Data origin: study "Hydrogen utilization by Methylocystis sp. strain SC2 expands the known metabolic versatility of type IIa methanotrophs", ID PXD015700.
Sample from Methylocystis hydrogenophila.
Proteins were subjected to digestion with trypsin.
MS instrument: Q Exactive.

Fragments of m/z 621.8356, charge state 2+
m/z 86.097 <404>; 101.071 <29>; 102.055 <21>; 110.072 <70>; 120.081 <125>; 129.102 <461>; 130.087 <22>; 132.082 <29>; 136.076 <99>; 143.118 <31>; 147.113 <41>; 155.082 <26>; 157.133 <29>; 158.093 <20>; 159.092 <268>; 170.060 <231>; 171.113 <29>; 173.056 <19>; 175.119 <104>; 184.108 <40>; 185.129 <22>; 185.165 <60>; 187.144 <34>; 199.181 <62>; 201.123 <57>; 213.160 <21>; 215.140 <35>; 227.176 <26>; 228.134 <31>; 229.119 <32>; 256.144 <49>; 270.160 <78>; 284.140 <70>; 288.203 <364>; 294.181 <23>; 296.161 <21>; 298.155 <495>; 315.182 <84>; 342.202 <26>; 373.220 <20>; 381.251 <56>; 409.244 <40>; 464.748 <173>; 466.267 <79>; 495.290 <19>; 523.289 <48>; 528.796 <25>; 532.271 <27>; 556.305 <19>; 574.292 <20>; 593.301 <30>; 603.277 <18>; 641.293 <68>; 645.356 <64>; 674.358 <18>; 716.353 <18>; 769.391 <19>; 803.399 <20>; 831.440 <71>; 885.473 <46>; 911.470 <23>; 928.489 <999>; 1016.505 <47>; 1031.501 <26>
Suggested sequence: WKPWLEDIR (prob. 99%)
PTMs: none
Formula: C60H87N15O14
Theoretical neutral mass: 1241.6557 Da
Backbone bonds with an ion: 7 of 8
Observed mass: 1241.657 Da
Assignments:
m/z 86.097 <404> [L/I immonium]; 101.071 <29> [?]; 102.055 <21> [E immonium]; 110.072 <70> [?]; 120.081 <125> [?]; 129.102 <461> [?]; 130.087 <22> [?]; 132.082 <29> [?]; 136.076 <99> [?]; 143.118 <31> [?]; 147.113 <41> [?]; 155.082 <26> [?]; 157.133 <29> [?]; 158.093 <20> [y1-NH3]; 159.092 <268> [W immonium]; 170.060 <231> [?]; 171.113 <29> [?]; 173.056 <19> [?]; 175.119 <104> [y1]; 184.108 <40> [?]; 185.129 <22> [?]; 185.165 <60> [?]; 187.144 <34> [?]; 199.181 <62> [?]; 201.123 <57> [internal DI-CO]; 213.160 <21> [?]; 215.140 <35> [?]; 227.176 <26> [?]; 228.134 <31> [?]; 229.119 <32> [internal DI]; 256.144 <49> [internal PW-CO]; 270.160 <78> [?]; 284.140 <70> [internal PW]; 288.203 <364> [y2]; 294.181 <23> [?]; 296.161 <21> [?]; 298.155 <495> [b2-NH3]; 315.182 <84> [b2]; 342.202 <26> [?]; 373.220 <20> [?]; 381.251 <56> [?]; 409.244 <40> [?]; 464.748 <173> [y7 2+]; 466.267 <79> [?]; 495.290 <19> [?]; 523.289 <48> [?]; 528.796 <25> [y8 2+]; 532.271 <27> [y4]; 556.305 <19> [?]; 574.292 <20> [?]; 593.301 <30> [?]; 603.277 <18> [?]; 641.293 <68> [internal PWLED]; 645.356 <64> [y5]; 674.358 <18> [?]; 716.353 <18> [?]; 769.391 <19> [?]; 803.399 <20> [?]; 831.440 <71> [y6]; 885.473 <46> [?]; 911.470 <23> [y7-NH3]; 928.489 <999> [y7]; 1016.505 <47> [?]; 1031.501 <26> [?]